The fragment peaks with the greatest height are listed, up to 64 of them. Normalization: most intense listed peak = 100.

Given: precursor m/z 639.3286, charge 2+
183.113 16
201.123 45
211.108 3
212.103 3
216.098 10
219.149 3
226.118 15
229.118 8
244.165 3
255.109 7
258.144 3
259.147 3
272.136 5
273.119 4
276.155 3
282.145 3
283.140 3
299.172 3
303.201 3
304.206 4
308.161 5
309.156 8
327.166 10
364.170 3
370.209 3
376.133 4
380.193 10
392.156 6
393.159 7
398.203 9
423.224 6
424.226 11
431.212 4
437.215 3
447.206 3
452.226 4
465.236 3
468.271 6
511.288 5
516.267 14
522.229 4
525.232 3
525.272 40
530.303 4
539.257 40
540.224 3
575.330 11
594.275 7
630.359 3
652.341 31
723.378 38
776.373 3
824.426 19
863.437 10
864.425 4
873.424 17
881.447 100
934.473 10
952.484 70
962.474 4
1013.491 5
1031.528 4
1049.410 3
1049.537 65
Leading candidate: EVPAGTAISYNR - 99%
Mods: none
Chemical formula: C55H88N16O19
Precursor error: +1.2 ppm
Explained intensity: 72%
Source protein: Alanine racemase (alr, Q8KB67)
Residues: 270-281
Assigned peaks: a2+ = 201.123; b2-H2O+ = 211.108; int. PAG = 226.118; b2+ = 229.118; y2-NH3+ = 272.136; b3-H2O+ = 308.161; int. PAGT = 327.166; int. PAGTA = 398.203; y3+ = 452.226; int. PAGTAI = 511.288; y10-H2O++ = 516.267; y4-NH3+ = 522.229; y10++ = 525.272; y4+ = 539.257; y5+ = 652.341; y6+ = 723.378; y7+ = 824.426; y8-H2O+ = 863.437; y8-NH3+ = 864.425; y8+ = 881.447; y9-H2O+ = 934.473; y9+ = 952.484; y10-H2O+ = 1031.528; y10+ = 1049.537
Looks chimeric with: ANSMPMDNIQR, charge 2, m/z 638.79; its peaks: b3+ = 273.119; y4+ = 530.303; y6+ = 776.373; y7+ = 873.424

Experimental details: The origin of the sample is Chlorobaculum tepidum TLS. Recorded for this sample: material: whole cell lysate; time: 40 hours post incubation. The peptides come from proteins digested with trypsin. Fragmented by HCD.